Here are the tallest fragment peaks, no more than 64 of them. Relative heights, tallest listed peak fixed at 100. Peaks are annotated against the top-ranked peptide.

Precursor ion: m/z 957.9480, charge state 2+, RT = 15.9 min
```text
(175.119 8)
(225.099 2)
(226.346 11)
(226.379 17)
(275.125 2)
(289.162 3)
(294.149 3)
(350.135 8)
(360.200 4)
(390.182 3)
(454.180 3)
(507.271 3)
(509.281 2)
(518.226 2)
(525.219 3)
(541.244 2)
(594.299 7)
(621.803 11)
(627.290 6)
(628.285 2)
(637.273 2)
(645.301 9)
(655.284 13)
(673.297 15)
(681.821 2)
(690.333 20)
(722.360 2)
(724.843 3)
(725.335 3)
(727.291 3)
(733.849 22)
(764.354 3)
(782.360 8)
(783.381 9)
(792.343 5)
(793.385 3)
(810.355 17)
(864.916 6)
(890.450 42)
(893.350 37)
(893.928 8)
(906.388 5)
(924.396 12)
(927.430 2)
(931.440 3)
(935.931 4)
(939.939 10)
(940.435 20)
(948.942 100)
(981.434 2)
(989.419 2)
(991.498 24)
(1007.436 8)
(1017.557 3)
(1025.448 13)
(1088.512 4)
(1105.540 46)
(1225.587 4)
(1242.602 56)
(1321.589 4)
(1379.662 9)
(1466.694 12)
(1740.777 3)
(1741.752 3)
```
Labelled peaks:
m/z 175.12: y1 +R
m/z 289.16: y2 +N
m/z 360.20: y3 +A
m/z 507.27: y4 +F
m/z 594.30: y5 +S
m/z 722.36: y6 +Q
m/z 890.45: y8 +PA
m/z 991.50: y9 +T
m/z 1105.54: y10 +N
m/z 1242.60: y11 +H
m/z 621.80: y11++
m/z 1379.66: y12 +H
m/z 690.33: y12++
m/z 1466.69: y13 +S
m/z 733.85: y13++
m/z 783.38: y14++ +V
m/z 864.92: y15++ +Y
m/z 350.14: b3 +EGY
m/z 673.30: b6 +VSH
m/z 810.36: b7 +H
m/z 924.40: b8 +N
m/z 1025.45: b9 +T
m/z 1321.59: b12 +PAQ
m/z 1740.78: b16
m/z 1088.51: y10-NH3
m/z 681.82: y12-NH3++
m/z 724.84: y13-H2O++
m/z 725.34: y13-NH3++
m/z 518.23: b5-H2O
m/z 655.28: b6-H2O
m/z 792.34: b7-H2O
m/z 906.39: b8-H2O
m/z 1007.44: b9-H2O
m/z 645.30: a6
m/z 782.36: a7
m/z 948.94: p-H2O++
m/z 225.10: internal-SH
m/z 275.13: internal-HH
Assignment: EGYVSHHNTPAQSFANR, probability 99%
Mods: none
Chemical formula: C82H119N27O27
Theoretical neutral mass: 1913.8769 Da
Matched intensity: 77%
Bond coverage: 14 of 16
Protein match: Protein FAM83B (FAM83B, Q5T0W9)
Position in protein: 431-447

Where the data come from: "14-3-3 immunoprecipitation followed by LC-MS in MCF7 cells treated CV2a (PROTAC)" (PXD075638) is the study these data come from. The sample was obtained from Homo sapiens. enzyme=trypsin. Precursors were fragmented using HCD; instrument: Orbitrap Exploris 480.